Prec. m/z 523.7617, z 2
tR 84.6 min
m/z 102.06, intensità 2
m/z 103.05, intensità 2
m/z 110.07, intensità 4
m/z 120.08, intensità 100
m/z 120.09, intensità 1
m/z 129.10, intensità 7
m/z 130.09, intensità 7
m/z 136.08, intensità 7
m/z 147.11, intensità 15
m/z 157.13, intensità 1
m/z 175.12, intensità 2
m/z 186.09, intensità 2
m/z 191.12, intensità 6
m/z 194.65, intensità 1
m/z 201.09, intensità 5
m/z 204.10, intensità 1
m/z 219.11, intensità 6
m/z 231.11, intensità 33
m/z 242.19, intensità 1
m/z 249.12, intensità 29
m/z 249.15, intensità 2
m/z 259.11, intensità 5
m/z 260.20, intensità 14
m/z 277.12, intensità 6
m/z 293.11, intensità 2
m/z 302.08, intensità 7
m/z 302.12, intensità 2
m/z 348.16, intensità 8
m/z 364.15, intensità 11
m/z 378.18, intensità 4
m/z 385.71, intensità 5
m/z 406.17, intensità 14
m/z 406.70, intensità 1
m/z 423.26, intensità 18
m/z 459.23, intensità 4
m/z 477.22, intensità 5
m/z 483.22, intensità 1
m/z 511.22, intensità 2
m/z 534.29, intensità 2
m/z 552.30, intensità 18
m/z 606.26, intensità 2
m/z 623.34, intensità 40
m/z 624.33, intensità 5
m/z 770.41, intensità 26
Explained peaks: 147.11 (y1 +K), 260.20 (y2 +L), 423.26 (y3 +Y), 552.30 (y4 +E), 623.34 (y5 +A), 770.41 (y6 +F), 385.71 (y6++), 277.12 (b2 +EF), 129.10 (y1-H2O), 130.09 (y1-NH3), 242.19 (y2-H2O), 534.29 (y4-H2O), 259.11 (b2-H2O), 406.17 (b3-H2O), 477.22 (b4-H2O), 606.26 (b5-H2O), 102.06 (a1), 249.12 (a2), 191.12 (internal FA-CO), 201.09 (internal AE), 219.11 (internal FA), 293.11 (internal EY), 348.16 (internal FAE), 364.15 (internal AEY), 511.22 (internal FAEY), 120.08 (F immonium), 136.08 (Y immonium)
Candidate: EFFAEYLK 0.99
PTMs: none
Theoretical neutral mass: 1045.5120 Da
Error: -3.1 ppm
Intensity explained: 83%
Observed mass: 1045.509 Da

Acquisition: Sample species: Arabidopsis thaliana. The sample: strain: Columbia-0; genotype: wild type. Proteolysis was carried out with trypsin. The spectra come from Q Exactive HF, and fragmentation was by HCD.